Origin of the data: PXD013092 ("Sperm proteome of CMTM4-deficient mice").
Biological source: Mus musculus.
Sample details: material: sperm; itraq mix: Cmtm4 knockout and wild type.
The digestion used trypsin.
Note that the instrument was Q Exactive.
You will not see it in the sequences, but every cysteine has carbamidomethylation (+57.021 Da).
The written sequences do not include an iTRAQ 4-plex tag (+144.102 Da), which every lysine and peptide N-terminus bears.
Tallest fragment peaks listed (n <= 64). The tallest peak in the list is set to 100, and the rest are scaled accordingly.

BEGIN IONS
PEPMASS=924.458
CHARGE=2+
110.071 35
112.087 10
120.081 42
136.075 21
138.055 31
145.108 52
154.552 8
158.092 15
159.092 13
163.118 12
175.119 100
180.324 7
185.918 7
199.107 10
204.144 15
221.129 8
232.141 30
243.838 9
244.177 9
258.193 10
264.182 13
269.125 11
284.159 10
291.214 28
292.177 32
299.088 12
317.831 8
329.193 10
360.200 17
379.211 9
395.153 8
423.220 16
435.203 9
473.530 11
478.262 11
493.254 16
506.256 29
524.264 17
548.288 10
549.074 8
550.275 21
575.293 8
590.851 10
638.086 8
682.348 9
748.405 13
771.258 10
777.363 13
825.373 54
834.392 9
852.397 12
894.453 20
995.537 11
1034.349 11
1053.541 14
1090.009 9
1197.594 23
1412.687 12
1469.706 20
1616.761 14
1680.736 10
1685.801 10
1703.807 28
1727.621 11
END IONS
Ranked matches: {"SFGGGTGSGFTSLLMER": "99%"}
Modified residues: only the fixed ones
Calculated monoisotopic mass: 1846.9005 Da
Bonds covered: 12 of 16
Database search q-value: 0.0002
Neutral mass: 1846.901 Da
Order not shown by the fragments: G7-S8, F10-T11, S12-L13, M15-E16
Explained peaks: {"y1": 175.119, "y3": 435.203, "y4": 548.288, "y6": 748.405, "y9": 1053.541, "y11": 1197.594, "y14": 1412.687, "y15": 1469.706, "b1": 232.141, "b2": 379.211, "b4": 493.254, "b5": 550.275, "b9": 852.397, "y1-NH3": 158.092, "b8-H2O": 777.363, "b9-H2O": 834.392, "a1": 204.144, "R-NH3 immonium": 112.087, "F immonium": 120.081, "tag ion": 145.108}